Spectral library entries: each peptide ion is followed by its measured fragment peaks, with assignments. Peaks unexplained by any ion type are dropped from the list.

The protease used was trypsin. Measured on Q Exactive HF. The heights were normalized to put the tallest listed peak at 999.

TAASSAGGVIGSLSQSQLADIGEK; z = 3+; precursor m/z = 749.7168
101.07 384 imm. Q
129.10 409 y1-H2O
145.10 704 a2
147.11 410 y1
173.09 912 b2
173.13 212 SL-CO internal
201.12 229 SL internal
216.10 572 SQ internal
244.13 328 b3
258.14 205 y2-H2O
333.17 786 y3
446.26 724 y4
561.29 528 y5
585.26 235 b8-H2O
632.32 884 y6
684.33 364 b9-H2O
702.34 467 b9
745.40 657 y7
815.42 200 b10
856.44 244 y8-NH3
873.46 270 y8
941.46 212 b12-H2O
960.49 999 y9
1088.54 195 y10
1175.58 634 y11
1432.71 200 y14
Assignment confidence: 0.99

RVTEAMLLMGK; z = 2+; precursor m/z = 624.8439
104.05 210 imm. M
129.10 999 y1-H2O
130.09 192 y1-NH3
147.11 259 y1
204.13 685 y2
335.17 279 y3
688.34 330 b6
801.43 439 b7
886.51 222 a8
914.51 368 b8
Assignment confidence: 0.99